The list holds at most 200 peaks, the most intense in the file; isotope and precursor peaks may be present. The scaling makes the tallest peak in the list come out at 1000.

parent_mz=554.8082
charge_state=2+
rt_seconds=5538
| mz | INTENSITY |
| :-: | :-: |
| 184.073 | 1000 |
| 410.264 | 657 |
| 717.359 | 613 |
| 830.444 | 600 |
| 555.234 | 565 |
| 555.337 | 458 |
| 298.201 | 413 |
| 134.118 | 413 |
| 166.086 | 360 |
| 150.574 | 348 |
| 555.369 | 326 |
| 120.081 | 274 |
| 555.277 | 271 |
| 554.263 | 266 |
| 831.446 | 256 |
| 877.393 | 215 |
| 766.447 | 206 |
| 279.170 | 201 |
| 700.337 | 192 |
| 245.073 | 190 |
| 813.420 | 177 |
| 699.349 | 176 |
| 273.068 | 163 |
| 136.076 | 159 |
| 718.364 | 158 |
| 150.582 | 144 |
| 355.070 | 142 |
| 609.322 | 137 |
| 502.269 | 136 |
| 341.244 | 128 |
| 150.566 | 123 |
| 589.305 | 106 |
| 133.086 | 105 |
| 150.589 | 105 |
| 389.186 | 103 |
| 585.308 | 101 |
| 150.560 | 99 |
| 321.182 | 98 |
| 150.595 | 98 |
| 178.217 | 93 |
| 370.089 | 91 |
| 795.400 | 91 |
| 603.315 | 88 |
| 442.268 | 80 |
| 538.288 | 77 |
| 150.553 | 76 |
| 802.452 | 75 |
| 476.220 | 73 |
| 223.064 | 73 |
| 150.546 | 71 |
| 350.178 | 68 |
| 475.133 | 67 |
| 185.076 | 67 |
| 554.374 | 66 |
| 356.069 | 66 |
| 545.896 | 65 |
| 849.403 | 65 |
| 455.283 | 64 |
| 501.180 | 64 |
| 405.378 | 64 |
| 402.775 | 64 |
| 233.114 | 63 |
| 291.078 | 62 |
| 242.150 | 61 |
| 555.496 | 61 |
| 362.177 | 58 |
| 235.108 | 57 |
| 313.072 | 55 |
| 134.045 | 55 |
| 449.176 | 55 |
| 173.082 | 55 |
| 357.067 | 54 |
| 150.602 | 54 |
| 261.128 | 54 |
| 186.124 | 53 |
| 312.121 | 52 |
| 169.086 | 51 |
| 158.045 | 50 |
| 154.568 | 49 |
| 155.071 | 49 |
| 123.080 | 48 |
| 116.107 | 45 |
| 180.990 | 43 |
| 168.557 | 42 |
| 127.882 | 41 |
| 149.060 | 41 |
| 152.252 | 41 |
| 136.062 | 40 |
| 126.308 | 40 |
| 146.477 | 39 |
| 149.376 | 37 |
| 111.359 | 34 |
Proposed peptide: LQM[Oxidation]LTNILF
Chance of being right: 0.99
Elemental formula: C51H85N11O14S | Precursor mass error: +1.8 ppm | Share of listed intensity explained: 30% | Protein match: Fasciculation and elongation protein zeta-1 (FEZ1, Q99689) | Location: 360-368 | Organism: Homo sapiens
Peak labels:
mz,ion
120.081,imm. F
166.086,y1
242.150,b2
279.170,y2
362.177,internal M[Oxidation]LT
389.186,b3
442.268,internal LTNI
476.220,internal M[Oxidation]LTN
502.269,b4
585.308,b5-H2O
603.315,b5
699.349,b6-H2O
700.337,b6-NH3
717.359,b6
718.364,b6 M+1
766.447,b7-CH4SO
802.452,a7
813.420,b7-NH3
830.444,b7
831.446,b7 M+1

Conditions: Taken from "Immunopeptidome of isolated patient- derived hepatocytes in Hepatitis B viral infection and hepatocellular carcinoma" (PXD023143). The specimen is from Homo sapiens. Which protease was used? None; the peptides were measured undigested. How were the spectra acquired? On Orbitrap Fusion Lumos, using HCD.